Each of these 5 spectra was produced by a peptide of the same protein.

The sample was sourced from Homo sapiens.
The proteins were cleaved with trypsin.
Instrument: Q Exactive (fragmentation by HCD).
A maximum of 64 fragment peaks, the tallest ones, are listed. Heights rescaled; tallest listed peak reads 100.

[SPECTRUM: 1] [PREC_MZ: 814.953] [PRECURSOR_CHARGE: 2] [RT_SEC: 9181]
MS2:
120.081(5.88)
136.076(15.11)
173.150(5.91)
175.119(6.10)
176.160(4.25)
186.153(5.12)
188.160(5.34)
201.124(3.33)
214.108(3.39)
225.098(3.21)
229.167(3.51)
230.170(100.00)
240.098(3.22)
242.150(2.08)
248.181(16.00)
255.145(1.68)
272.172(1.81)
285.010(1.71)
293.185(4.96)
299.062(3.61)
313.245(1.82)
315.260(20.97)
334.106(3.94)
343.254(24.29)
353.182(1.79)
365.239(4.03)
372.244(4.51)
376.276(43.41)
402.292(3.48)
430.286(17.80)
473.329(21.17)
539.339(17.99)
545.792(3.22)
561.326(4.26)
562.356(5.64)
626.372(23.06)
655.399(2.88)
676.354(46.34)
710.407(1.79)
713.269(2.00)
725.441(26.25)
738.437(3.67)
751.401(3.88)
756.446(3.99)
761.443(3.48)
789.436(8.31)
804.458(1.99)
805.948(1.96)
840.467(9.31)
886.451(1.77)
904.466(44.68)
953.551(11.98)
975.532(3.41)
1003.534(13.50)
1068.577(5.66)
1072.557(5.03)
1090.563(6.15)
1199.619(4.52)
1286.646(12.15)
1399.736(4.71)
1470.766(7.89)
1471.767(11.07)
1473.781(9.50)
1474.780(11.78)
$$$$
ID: [+229.1629]-LSMDIDVSYK[+229.1629]
Est. probability: 99%
Close rivals: none
Interpreted peaks: immonium Y = 136.076, tag ion = 230.170, a1 = 315.260, internal SMD = 334.106, b1 = 343.254, y1 = 376.276, a2 = 402.292, b2 = 430.286, y2 = 539.339, b3 = 561.326, y3 = 626.372, b4 = 676.354, y4 = 725.441, a5 = 761.443, b5 = 789.436, precursor-H2O++ = 805.948, y5 = 840.467, b6-H2O = 886.451, b6 = 904.466, y6 = 953.551, a7 = 975.532, b7 = 1003.534, y7 = 1068.577, b8-H2O = 1072.557, b8 = 1090.563, y8 = 1199.619, y9 = 1286.646

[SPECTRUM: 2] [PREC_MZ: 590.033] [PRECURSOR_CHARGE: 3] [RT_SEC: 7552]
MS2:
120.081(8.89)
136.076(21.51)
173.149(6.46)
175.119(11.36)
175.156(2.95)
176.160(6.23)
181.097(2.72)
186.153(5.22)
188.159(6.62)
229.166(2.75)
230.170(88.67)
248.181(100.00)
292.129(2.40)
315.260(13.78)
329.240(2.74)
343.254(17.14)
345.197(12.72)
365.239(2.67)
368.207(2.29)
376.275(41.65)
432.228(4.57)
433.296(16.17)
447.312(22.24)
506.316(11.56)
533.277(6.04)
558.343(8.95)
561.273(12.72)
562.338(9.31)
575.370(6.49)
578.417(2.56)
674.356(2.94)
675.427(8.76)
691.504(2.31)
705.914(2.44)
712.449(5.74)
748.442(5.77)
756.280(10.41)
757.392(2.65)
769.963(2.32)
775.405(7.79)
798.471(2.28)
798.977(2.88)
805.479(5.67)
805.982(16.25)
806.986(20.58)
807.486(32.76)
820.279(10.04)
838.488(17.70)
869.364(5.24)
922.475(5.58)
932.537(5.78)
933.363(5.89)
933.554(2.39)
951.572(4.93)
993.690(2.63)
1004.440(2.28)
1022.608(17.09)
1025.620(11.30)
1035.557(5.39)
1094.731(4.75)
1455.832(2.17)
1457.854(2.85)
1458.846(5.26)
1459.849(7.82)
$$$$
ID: [+229.1629]-DSEITFIK[+229.1629]K[+229.1629]
Est. probability: 99%
Close rivals: none
Interpreted peaks: immonium F = 120.081, tag ion = 230.170, b1 = 345.197, y1 = 376.275, b2 = 432.228, a3 = 533.277, b3 = 561.273, b4 = 674.356, y8++ = 712.449, b5-H2O = 757.392, b5 = 775.405, b6 = 922.475, y4 = 993.690, b7 = 1035.557, y5 = 1094.731

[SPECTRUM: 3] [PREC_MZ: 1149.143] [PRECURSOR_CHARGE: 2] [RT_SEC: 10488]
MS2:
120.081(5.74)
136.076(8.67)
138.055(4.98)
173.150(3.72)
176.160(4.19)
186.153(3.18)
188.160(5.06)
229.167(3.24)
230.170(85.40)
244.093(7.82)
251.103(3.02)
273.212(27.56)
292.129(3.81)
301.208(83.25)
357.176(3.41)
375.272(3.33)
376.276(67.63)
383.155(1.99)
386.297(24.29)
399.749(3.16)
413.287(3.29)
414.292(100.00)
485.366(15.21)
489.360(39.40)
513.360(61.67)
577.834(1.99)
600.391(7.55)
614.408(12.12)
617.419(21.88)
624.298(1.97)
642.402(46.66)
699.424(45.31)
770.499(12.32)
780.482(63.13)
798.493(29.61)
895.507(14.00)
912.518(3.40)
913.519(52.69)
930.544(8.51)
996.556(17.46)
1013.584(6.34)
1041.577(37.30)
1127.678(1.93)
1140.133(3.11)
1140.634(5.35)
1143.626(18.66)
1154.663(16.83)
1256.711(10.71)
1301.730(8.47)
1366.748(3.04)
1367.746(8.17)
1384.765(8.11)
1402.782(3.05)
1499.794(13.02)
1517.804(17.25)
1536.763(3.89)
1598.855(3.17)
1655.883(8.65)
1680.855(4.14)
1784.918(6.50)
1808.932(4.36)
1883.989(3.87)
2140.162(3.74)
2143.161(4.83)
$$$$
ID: [+229.1629]-ALVEGVDQLFTDYQIK[+229.1629]
Est. probability: 99%
Close rivals: none
Interpreted peaks: immonium F = 120.081, immonium Y = 136.076, tag ion = 230.170, internal DQ = 244.093, a1 = 273.212, internal YQ = 292.129, b1 = 301.208, internal DQL = 357.176, y1 = 376.276, a2 = 386.297, b2 = 414.292, a3 = 485.366, y2 = 489.360, b3 = 513.360, y3-NH3 = 600.391, a4 = 614.408, y3 = 617.419, b4 = 642.402, b5 = 699.424, a6 = 770.499, y4 = 780.482, b6 = 798.493, y5 = 895.507, b7 = 913.519, y6 = 996.556, a8 = 1013.584, b8 = 1041.577, precursor-H2O++ = 1140.133, precursor-NH3++ = 1140.634, y7 = 1143.626, b9 = 1154.663, y8 = 1256.711, b10 = 1301.730, y9-H2O = 1366.748, y9-NH3 = 1367.746, y9 = 1384.765, b11 = 1402.782, y10 = 1499.794, b12 = 1517.804, y11 = 1598.855, y12 = 1655.883, b13 = 1680.855, y13 = 1784.918, b14 = 1808.932, y14 = 1883.989

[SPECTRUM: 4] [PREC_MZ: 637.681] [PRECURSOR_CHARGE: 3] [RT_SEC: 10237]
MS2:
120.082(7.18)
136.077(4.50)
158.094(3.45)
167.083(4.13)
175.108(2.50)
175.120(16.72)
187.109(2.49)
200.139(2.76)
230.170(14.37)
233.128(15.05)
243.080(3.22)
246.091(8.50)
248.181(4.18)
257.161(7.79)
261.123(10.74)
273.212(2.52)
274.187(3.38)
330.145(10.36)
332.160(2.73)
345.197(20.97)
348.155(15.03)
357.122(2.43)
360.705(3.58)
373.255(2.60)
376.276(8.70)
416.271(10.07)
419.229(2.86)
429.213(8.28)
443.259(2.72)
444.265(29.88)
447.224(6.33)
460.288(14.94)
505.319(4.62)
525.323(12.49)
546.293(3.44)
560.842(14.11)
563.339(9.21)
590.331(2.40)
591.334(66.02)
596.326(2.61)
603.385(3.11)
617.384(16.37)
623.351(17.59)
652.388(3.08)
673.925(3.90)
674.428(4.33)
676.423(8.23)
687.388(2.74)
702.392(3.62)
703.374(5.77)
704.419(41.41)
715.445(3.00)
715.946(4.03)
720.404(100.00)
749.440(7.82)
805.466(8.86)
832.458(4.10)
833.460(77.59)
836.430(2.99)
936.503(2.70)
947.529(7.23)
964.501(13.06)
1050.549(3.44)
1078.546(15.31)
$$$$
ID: [+229.1629]-DVFLEMNIPYSVVR
Est. probability: 99%
Close rivals: none
Interpreted peaks: immonium F = 120.082, immonium Y = 136.077, y1-NH3 = 158.094, y1 = 175.120, internal SV = 187.109, tag ion = 230.170, internal PY-CO = 233.128, internal MN = 246.091, y2-NH3 = 257.161, internal PY = 261.123, y2 = 274.187, internal PYS-H2O = 330.145, b1 = 345.197, internal PYS = 348.155, y6++ = 360.705, y3 = 373.255, a2 = 416.271, y4-NH3 = 443.259, b2 = 444.265, internal PYSV = 447.224, y4 = 460.288, internal PYSVV = 546.293, a3 = 563.339, b3 = 591.334, y5 = 623.351, a4 = 676.423, y6-H2O = 702.392, y6-NH3 = 703.374, b4 = 704.419, y6 = 720.404, a5 = 805.466, b5 = 833.460, a6 = 936.503, y8 = 947.529, b6 = 964.501, a7 = 1050.549, b7 = 1078.546

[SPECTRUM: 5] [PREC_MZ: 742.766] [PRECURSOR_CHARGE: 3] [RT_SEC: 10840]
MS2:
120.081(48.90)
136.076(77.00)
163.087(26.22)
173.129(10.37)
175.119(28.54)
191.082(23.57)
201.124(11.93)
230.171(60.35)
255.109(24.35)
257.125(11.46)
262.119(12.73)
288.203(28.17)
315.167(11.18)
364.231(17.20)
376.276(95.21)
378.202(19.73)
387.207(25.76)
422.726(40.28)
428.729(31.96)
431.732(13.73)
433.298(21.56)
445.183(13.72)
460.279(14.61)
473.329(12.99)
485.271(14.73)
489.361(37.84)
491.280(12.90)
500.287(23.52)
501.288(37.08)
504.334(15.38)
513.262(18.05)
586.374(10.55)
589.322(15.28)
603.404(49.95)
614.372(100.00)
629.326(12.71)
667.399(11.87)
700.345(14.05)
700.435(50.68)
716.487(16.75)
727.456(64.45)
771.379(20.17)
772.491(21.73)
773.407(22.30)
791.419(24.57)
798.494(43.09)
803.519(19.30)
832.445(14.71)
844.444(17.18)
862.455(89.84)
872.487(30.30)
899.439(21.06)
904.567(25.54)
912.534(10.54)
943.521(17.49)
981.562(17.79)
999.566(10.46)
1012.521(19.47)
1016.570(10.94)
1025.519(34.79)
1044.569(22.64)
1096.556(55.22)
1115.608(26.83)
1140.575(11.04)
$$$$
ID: [+229.1629]-MVETTAYALLTSLNLK[+229.1629]
Est. probability: 99%
Close rivals: none
Interpreted peaks: immonium Y = 136.076, tag ion = 230.171, internal SLN = 315.167, y1 = 376.276, b2 = 460.279, y2 = 489.361, y3-NH3 = 586.374, b3 = 589.322, y3 = 603.404, y4 = 716.487, b5-H2O = 773.407, b5 = 791.419, y5 = 803.519, b6-H2O = 844.444, b6 = 862.455, y6 = 904.567, b7 = 1025.519, b8 = 1096.556

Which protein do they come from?
Complement C5 (C5, P01031).